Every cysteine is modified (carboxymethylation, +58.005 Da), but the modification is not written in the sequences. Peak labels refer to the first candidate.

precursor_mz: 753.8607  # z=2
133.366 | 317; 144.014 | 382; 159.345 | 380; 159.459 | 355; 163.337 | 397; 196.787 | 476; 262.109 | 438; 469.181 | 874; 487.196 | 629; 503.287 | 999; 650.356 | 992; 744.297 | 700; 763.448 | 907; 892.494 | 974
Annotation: 469.181 (b4-H2O); 487.196 (b4); 503.287 (y4); 650.356 (y5); 744.297 (b6); 763.448 (y6); 892.494 (y7)
Best candidate: [Gln->pyro-Glu]-QCLTQELFDQLK
Confidence: 90%
Mods: cyclisation to pyroglutamate on the N-terminus
Chemical formula: C66H103N15O23S
Cleavages seen: 5 of 11
Measured neutral mass: 1505.707 Da
Order taken from the database: Q1-T4, D9-K12

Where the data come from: The sample under study is from Mytilus edulis. Proteolysis: trypsin. MS used: Orbitrap Fusion.